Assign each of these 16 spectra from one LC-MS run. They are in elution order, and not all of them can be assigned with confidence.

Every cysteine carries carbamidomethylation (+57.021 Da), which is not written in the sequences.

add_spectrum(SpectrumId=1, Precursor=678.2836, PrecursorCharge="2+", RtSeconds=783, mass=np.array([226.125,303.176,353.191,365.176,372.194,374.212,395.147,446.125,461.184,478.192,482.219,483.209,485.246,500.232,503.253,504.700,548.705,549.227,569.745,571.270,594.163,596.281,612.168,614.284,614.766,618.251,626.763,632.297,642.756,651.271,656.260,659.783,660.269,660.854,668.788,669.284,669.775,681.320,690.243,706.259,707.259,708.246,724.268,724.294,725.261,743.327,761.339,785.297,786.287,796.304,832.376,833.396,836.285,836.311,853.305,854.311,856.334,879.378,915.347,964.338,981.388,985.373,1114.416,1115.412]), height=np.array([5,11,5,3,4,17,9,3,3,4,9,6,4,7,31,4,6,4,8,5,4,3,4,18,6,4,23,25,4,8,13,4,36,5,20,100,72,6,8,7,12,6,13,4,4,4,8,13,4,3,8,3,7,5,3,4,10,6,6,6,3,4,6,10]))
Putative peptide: QLEEAEEEAQR with an aluminium ion in place of three protons (+23.958 Da) (unlocalised) [0.90]
Protein's organism: Homo sapiens | Precursor neutral mass: 1354.553 Da
Interpreted peaks: {"y2": 303.176, "y3": 374.212, "b4-18": 482.219, "b4-17": 483.209, "y4-18": 485.246, "b4": 500.232, "y4": 503.253, "y9-18^2+": 548.705, "b5": 571.270, "y5-18": 614.284, "y5": 632.297, "p-18^2+": 669.284, "p-17^2+": 669.775, "b6-18": 706.259, "b6": 724.268, "y6": 785.297, "b7-17": 836.285, "b7": 853.305, "y7": 856.334, "b8-18": 964.338, "y8": 985.373, "y9": 1114.416}

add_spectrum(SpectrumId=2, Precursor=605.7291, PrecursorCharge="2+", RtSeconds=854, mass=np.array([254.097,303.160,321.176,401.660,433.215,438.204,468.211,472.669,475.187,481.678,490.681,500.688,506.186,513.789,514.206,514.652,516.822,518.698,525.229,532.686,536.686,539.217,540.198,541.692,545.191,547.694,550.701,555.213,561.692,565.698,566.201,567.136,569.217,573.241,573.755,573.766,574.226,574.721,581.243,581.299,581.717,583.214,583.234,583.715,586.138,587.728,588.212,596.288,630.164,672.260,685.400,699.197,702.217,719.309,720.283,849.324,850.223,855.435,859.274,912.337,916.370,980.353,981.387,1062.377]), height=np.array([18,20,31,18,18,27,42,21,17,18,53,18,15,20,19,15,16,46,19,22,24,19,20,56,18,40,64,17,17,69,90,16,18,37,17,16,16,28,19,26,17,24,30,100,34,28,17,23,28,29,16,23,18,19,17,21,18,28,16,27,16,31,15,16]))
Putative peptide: TEMEDLM[Oxidation]SSK + an aluminium ion in place of three protons (+23.958 Da) (site open) [0.90]
Protein's organism: Homo sapiens | Precursor neutral mass: 1209.444 Da
Interpreted peaks: {"y3": 321.176, "y4": 468.211, "y8-18^2+": 481.678, "y8^2+": 490.681, "y9^2+": 555.213, "y5": 581.299, "b5": 630.164, "y6": 720.283, "y7": 849.324, "y8-64": 916.370, "y8": 980.353}

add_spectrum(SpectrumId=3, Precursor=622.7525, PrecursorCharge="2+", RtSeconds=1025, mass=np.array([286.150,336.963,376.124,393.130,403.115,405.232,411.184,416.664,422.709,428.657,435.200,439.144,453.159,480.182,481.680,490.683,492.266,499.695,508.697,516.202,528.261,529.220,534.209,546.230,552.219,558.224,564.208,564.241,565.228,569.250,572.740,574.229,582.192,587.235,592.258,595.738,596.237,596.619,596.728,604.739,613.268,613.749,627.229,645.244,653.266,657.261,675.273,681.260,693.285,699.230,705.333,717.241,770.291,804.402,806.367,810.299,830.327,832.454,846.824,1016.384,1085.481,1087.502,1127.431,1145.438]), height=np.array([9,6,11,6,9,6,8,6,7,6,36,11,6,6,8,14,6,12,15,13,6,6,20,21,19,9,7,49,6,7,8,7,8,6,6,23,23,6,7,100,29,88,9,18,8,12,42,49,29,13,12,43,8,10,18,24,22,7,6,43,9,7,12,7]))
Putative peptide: VEGELEEMER plus an aluminium ion in place of three protons (+23.958 Da), site not determined [0.90]
Protein's organism: Homo sapiens | Precursor neutral mass: 1243.490 Da
Interpreted peaks: {"y2-18": 286.150, "y3": 435.200, "b4": 439.144, "y7^2+": 480.182, "y8-18^2+": 499.695, "y8^2+": 508.697, "b5-18": 534.209, "y4-18": 546.230, "b5": 552.219, "y9-18^2+": 564.208, "y4": 564.241, "p-18^2+": 613.749, "a6": 653.266, "y5-18": 675.273, "b6": 681.260, "y5": 693.285, "y6": 806.367, "b7": 810.299, "y8": 1016.384, "y9-18": 1127.431, "y9": 1145.438}

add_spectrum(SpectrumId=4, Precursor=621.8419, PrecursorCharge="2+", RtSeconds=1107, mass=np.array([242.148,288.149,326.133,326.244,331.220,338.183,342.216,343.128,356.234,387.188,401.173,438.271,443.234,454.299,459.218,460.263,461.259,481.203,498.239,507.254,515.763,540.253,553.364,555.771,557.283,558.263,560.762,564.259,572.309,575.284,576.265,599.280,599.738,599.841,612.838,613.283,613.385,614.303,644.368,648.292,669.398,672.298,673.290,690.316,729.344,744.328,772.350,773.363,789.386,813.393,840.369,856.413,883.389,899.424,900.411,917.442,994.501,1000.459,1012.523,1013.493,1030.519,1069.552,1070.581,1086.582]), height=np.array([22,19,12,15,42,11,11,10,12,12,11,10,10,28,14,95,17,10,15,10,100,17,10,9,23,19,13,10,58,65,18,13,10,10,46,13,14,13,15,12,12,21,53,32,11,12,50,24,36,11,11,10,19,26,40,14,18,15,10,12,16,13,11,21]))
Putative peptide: VLLQVDDERR [0.99]
Elemental formula: C52H91N17O18 | Explained intensity: 63% | Protein's organism: Homo sapiens | Precursor neutral mass: 1241.669 Da | Order not shown by the fragments: none
Interpreted peaks: {"internal LQ": 242.148, "b3": 326.244, "y2": 331.220, "y3-17": 443.234, "b4": 454.299, "y7^2+": 459.218, "y3": 460.263, "y8-17^2+": 507.254, "y8^2+": 515.763, "b5": 553.364, "y4-18": 557.283, "y4-17": 558.263, "y9^2+": 572.309, "y4": 575.284, "p-18^2+": 612.838, "y5-18": 672.298, "y5-17": 673.290, "y5": 690.316, "y6-17": 772.350, "y6": 789.386, "y7-18": 899.424, "y7-17": 900.411, "y7": 917.442, "y8-18": 1012.523, "y8-17": 1013.493, "y8": 1030.519}

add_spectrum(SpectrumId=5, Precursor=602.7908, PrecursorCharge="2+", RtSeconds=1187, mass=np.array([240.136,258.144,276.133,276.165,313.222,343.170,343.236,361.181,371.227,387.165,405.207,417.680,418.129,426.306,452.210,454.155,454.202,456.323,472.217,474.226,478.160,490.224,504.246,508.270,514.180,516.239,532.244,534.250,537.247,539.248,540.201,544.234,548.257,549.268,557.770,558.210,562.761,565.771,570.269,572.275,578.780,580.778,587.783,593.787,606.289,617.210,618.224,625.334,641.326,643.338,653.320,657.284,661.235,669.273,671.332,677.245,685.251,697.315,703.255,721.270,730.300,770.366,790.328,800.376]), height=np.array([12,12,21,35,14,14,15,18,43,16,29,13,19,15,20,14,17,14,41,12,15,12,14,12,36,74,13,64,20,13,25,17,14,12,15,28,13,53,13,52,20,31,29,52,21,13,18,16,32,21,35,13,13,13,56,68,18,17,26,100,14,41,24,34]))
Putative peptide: unknown
Precursor neutral mass: 1203.567 Da

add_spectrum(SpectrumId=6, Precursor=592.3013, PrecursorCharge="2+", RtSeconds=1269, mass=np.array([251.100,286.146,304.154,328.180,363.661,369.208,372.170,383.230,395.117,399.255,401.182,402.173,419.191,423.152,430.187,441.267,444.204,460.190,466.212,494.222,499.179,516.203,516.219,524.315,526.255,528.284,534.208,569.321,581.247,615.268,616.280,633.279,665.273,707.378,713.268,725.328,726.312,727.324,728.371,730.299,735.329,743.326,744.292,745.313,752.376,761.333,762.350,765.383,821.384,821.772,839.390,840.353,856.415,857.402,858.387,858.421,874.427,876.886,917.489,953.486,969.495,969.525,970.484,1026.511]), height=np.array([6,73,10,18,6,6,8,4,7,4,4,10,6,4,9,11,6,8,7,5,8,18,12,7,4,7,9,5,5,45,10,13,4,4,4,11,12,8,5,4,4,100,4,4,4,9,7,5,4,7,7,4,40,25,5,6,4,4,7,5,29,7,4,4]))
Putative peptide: unidentified
Precursor neutral mass: 1182.588 Da

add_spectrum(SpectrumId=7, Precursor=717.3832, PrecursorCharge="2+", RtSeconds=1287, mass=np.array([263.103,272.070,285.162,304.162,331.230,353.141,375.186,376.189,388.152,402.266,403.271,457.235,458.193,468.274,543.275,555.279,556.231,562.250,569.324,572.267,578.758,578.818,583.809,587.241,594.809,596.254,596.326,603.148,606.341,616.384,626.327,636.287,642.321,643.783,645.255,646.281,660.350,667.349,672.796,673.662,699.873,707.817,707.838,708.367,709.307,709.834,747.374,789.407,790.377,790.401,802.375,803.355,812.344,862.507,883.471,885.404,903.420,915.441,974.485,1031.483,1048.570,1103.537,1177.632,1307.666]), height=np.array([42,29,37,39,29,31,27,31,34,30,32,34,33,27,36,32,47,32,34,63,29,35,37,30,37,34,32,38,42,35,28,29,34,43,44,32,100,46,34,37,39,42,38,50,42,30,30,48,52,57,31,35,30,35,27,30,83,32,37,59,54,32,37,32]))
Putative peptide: KEQADFALEALAK [0.50]; alternatively KEQADFAIEALAK [0.50]
I/L variants: identical fragment masses.
Precursor neutral mass: 1432.752 Da
Interpreted peaks under the best match: {"y3": 331.230, "y4": 402.266, "b4": 457.235, "b10-18^2+": 543.275, "b5": 572.267, "p-18^2+": 708.367, "b7": 790.377, "y8": 862.507, "y10": 1048.570, "b10": 1103.537}

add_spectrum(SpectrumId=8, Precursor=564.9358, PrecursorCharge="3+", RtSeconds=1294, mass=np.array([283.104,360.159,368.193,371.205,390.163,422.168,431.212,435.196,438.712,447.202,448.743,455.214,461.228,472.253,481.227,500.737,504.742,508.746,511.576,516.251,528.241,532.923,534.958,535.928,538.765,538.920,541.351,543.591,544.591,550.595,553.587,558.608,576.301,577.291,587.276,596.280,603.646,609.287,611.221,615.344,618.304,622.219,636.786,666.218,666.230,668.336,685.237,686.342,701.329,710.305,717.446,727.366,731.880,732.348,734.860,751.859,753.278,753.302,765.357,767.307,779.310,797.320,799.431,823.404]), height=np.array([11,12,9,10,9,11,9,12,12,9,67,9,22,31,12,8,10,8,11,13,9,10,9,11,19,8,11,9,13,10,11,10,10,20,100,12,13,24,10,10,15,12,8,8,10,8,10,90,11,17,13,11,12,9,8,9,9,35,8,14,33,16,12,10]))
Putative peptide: ETNLDSLPLVDTHSK + an aluminium ion in place of three protons (+23.958 Da) (site open) [0.90]
Protein's organism: Homo sapiens | Precursor neutral mass: 1691.786 Da
Interpreted peaks: {"y3": 371.205, "y8^2+": 448.743, "y4": 472.253, "y5": 587.276, "y11-18^2+": 609.287, "y11^2+": 618.304, "b6-18": 666.230, "y6-18": 668.336, "y6": 686.342, "b7-18": 779.310, "b7": 797.320, "y7": 799.431}

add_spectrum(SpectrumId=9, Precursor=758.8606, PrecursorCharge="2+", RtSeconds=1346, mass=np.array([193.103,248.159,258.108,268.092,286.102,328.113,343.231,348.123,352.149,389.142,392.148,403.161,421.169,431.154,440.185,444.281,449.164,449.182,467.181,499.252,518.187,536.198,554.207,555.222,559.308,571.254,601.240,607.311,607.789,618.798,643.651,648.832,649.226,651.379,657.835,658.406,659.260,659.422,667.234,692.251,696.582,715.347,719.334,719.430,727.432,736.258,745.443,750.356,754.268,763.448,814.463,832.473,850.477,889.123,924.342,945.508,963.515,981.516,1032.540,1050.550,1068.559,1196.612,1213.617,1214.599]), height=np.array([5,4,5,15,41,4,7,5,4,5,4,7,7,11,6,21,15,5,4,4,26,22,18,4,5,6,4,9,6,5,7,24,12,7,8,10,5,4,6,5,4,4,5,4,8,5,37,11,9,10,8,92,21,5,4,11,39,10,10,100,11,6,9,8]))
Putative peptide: unknown
Precursor neutral mass: 1515.707 Da

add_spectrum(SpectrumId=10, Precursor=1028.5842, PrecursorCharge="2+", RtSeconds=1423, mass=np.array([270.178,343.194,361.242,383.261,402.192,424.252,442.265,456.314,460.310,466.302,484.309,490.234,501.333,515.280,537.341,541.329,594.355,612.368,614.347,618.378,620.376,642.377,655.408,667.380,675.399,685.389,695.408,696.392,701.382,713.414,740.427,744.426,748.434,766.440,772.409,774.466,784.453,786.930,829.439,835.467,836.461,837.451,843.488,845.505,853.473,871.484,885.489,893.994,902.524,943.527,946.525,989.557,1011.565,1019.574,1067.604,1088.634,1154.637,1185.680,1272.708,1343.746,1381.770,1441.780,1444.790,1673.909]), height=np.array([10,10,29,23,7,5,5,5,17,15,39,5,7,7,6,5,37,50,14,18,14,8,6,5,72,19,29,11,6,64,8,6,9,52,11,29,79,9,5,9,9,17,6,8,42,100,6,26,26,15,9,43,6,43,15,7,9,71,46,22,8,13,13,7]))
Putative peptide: PSKDGVTVAVISGEALGIKSK [0.25]; alternatively AKVEPAVSSVVNSIQVLTSK [0.20]
Another sequence also explains some of the peaks.
Precursor neutral mass: 2055.154 Da
Interpreted peaks under the best match: {"y8": 845.505, "y9": 902.524, "b20-18^2+": 946.525, "y10": 989.557, "p-18^2+": 1019.574, "b11": 1067.604, "b12": 1154.637}

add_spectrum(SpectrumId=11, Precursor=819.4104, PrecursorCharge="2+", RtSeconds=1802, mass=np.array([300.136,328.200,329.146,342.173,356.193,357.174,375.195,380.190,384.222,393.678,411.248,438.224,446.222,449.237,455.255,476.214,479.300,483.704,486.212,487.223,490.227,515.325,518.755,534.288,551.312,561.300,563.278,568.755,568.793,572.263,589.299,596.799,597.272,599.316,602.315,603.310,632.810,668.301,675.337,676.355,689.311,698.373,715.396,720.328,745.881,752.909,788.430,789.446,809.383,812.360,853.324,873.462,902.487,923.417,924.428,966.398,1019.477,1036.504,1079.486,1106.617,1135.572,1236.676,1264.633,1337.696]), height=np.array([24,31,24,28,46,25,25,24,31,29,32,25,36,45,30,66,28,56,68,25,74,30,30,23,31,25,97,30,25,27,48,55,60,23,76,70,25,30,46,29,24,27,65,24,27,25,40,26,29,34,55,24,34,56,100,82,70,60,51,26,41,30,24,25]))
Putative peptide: INFDVNGYIVGANIE [0.90]
Elemental formula: C74H112N18O24 | Explained intensity: 34% | Protein's organism: Homo sapiens | Precursor neutral mass: 1636.806 Da | Order not shown by the fragments: I1-D4, N6-Y8, A12-E15
Interpreted peaks: {"internal DVN": 329.146, "internal VGAN": 342.173, "internal GANI": 356.193, "y3-18": 357.174, "y4": 446.222, "internal NFDV": 476.214, "y5-17": 486.212, "b4": 490.227, "a5": 561.300, "b5-17": 572.263, "b5": 589.299, "y6": 602.315, "y7-17": 698.373, "y7": 715.396, "b8": 923.417, "b9-17": 1019.477, "b9": 1036.504, "b10": 1135.572}

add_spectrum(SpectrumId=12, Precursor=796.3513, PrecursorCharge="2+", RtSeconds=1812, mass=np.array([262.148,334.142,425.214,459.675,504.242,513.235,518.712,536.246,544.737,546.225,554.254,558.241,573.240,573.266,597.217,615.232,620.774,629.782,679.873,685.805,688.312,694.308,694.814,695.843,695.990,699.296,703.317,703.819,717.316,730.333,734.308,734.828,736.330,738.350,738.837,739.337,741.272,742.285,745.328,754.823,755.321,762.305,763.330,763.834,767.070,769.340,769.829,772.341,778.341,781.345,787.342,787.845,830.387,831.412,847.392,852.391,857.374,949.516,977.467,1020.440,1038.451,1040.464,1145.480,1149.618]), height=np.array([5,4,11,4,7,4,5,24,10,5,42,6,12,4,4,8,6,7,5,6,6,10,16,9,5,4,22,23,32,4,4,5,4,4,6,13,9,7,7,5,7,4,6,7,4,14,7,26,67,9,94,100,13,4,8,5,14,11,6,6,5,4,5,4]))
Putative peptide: unknown
Precursor neutral mass: 1590.688 Da

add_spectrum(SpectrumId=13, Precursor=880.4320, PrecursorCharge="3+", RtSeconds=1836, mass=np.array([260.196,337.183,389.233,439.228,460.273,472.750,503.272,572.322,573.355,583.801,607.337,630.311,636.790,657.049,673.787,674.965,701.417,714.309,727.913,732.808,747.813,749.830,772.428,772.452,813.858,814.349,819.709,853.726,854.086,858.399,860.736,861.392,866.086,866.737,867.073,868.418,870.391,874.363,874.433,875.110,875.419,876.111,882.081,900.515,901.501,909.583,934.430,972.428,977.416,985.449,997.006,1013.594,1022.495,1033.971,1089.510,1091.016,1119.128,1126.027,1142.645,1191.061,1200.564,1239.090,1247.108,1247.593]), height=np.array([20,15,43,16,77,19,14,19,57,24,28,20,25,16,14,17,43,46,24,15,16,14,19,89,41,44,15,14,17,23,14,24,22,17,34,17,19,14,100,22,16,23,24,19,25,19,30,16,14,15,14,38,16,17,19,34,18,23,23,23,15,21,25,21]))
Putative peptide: KLEGDSTDLSDQIAELQAQIAELK and an aluminium ion in place of three protons (+23.958 Da), position not fixed by the fragments [0.90]
Protein's organism: Homo sapiens | Precursor neutral mass: 2638.274 Da
Interpreted peaks: {"y2": 260.196, "y3": 389.233, "y4": 460.273, "y5": 573.355, "y11^2+": 607.337, "b6": 630.311, "y6": 701.417, "y13^2+": 727.913, "y7": 772.452, "b15^2+": 813.858, "b16-18^2+": 861.392, "b16^2+": 870.391, "p-18^3+": 874.433, "y8": 900.515, "b17^2+": 934.430, "y18-17^2+": 997.006, "y9": 1013.594, "b19^2+": 1033.971, "b21^2+": 1126.027, "y10": 1142.645, "y22-17^2+": 1191.061, "b23^2+": 1247.108, "y23-17^2+": 1247.593}

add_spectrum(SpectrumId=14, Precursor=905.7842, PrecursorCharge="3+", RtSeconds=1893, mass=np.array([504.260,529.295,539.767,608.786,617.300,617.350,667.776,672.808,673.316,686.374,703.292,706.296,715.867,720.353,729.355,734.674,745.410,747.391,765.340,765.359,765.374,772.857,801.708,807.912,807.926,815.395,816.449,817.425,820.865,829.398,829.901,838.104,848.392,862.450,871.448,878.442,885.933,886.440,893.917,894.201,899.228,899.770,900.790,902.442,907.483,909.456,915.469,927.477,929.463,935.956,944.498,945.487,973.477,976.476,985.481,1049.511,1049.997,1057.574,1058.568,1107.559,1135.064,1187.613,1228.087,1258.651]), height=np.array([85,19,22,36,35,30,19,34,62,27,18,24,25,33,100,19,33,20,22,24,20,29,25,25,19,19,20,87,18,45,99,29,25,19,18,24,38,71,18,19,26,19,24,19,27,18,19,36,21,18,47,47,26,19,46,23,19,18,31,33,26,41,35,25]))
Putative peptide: KLDGETTDLQDQIAELQAQ[Deamidated]IDELK [0.55]; alternatively KLDGETTDLQDQIAELQ[Deamidated]AQIDELK [0.25]
Too few site-determining ions to place the modification firmly.
Protein's organism: Homo sapiens | Precursor neutral mass: 2714.331 Da
Interpreted peaks under the best match: {"y4": 504.260, "b11^2+": 608.786, "y5": 617.350, "b12^2+": 672.808, "y12^2+": 686.374, "b13-18^2+": 720.353, "b13^2+": 729.355, "y14^2+": 807.912, "y7": 817.425, "b15^2+": 829.398, "b16^2+": 885.933, "b16^2+ isotope": 886.440, "p-18^3+": 899.770, "y8-18": 927.477, "y8": 945.487, "b9": 973.477, "b18-18^2+": 976.476, "b18^2+": 985.481, "b19^2+": 1049.997, "y9": 1058.568, "y10": 1187.613, "y11": 1258.651}

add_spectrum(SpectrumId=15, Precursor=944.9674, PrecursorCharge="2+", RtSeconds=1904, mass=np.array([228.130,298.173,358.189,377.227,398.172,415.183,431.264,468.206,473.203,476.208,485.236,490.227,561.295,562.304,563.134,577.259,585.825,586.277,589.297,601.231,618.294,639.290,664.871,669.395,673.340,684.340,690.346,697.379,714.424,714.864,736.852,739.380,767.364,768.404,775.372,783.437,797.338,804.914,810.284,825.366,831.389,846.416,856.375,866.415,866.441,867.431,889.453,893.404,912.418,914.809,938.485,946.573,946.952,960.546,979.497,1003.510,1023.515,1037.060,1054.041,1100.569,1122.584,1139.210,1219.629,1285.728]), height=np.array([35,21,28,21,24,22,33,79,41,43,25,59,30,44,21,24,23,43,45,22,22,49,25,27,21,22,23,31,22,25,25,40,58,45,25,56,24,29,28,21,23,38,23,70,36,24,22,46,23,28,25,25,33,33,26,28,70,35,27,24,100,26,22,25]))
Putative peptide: INFDVTGYIVGANIETY [0.90]
Elemental formula: C87H129N19O28 | Explained intensity: 28% | Precursor neutral mass: 1887.920 Da | Order not shown by the fragments: I1-D4, G7-Y8, G11-A12, N13-Y17
Interpreted peaks: {"b4-17": 473.203, "b4": 490.227, "b5": 589.297, "y5": 639.290, "b6": 690.346, "y7": 767.364, "y8": 866.415, "b8-17": 893.404, "y9": 979.497, "b9": 1023.515, "b10": 1122.584}

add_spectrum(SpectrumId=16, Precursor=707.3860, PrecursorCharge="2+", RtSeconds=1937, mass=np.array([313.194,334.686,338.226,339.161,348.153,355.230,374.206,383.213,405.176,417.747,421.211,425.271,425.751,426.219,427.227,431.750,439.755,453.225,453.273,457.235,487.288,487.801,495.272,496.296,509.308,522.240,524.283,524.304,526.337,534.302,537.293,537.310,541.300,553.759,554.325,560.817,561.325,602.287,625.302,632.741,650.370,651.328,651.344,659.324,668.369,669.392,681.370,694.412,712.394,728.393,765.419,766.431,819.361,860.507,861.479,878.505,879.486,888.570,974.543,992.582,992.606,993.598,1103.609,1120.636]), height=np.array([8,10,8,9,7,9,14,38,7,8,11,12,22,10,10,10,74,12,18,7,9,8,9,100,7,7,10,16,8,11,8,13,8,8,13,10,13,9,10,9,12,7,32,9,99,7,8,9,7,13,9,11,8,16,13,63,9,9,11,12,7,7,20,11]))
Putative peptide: QLLQANPILEAFG [0.50]; alternatively QIIQANPLLEAFG [0.50]
I/L variants: identical fragment masses.
Precursor neutral mass: 1412.757 Da
Interpreted peaks under the best match: {"internal EAF": 348.153, "b3": 355.230, "y4-18": 405.176, "internal LQAN": 427.227, "internal PILEA": 524.304, "b5-17": 537.293, "b5": 554.325, "b6-17": 651.344, "b6": 668.369, "y7-18": 728.393, "b7": 765.419, "b8-17": 861.479, "b8": 878.505, "b10-17": 1103.609, "b10": 1120.636}

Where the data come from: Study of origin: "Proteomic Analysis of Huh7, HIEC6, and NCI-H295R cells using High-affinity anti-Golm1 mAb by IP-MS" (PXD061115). The sample material stems from Homo sapiens. Sample details: strain: NCI-H295R; treatment: control IgG pull-down; extract: immunoprecipitation. The peptides result from digestion with trypsin. Recorded on Bruker Daltonics timsTOF series.